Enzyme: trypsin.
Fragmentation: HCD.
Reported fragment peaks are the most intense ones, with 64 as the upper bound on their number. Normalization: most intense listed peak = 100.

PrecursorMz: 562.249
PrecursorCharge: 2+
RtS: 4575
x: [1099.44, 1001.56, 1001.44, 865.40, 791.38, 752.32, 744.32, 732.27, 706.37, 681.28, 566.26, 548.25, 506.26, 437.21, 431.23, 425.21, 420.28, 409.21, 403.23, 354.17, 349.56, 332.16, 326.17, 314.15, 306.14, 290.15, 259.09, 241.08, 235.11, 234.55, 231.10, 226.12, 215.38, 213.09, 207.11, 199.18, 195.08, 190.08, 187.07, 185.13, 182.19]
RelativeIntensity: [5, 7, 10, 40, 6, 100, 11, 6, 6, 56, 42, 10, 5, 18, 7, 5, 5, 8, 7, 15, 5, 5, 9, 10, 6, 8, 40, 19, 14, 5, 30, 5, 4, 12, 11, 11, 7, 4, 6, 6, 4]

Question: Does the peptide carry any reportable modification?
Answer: No modifications to list.

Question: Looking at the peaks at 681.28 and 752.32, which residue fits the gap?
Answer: Gap of 71.04 observed, consistent with residue mass 71.04 for alanine (A).

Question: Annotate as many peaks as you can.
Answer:
ion	m/z
y2 +DR	290.15
y3 +F	437.21
y4 +E	566.26
y5 +D	681.28
y6 +A	752.32
y7 +I	865.40
b2 +EE	259.09
y4-H2O	548.25
b2-H2O	241.08
b3-H2O	354.17
b4-H2O	425.21
a2	231.10
internal IA	185.13
internal AD	187.07

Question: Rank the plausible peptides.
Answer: EEIADEFDR (0.99)

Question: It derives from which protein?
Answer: S-adenosylmethionine synthase (metK, Q8KEG7), residues 113 to 121.